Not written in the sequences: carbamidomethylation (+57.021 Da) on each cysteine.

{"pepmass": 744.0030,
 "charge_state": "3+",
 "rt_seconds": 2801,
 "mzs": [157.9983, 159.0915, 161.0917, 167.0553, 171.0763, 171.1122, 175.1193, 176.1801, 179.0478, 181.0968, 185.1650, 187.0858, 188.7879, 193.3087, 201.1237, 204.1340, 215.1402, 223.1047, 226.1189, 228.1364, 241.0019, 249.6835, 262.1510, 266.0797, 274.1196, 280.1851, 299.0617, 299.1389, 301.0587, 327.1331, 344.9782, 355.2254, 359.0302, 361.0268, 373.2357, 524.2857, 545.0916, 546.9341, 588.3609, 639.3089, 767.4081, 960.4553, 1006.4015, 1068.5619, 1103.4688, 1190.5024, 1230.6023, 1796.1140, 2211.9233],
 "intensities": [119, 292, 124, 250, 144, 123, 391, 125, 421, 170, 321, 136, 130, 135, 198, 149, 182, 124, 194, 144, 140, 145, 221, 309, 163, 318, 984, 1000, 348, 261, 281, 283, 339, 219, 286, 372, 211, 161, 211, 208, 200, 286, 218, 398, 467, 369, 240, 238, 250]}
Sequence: YYTSQSGDEMTSLKDYVSR
Conf.: probable, 90%
Runners-up: none
Chemical formula: C95H144N24O36S | Share of listed intensity explained: 23% | From protein: Histidine kinase/HSP90-like ATPase domain-containing protein (RRG08_042618, A0AAE0XPY7) | Position in protein: 457-475 | Protein's organism: Elysia crispata | Precursor neutral mass: 2228.987 Da
Assigned peaks:
y1 175.12
y2 262.15
a2 299.14
b2 327.13
y4 524.29
y5 639.31
y6 767.41
y9 1068.56

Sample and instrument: The material is from Elysia crispata. The study characterises the protein composition of mucus secreted by the photosynthetic sea slug Elysia crispata. Mucus was collected from laboratory-reared adults as three pooled samples (seven animals each) to assess sampling reproducibility and annotate mucus protein functions. Experimental condition: material: mucus; time: adult. The proteins had been digested by trypsin. Acquisition details: instrument Q Exactive, fragmentation HCD.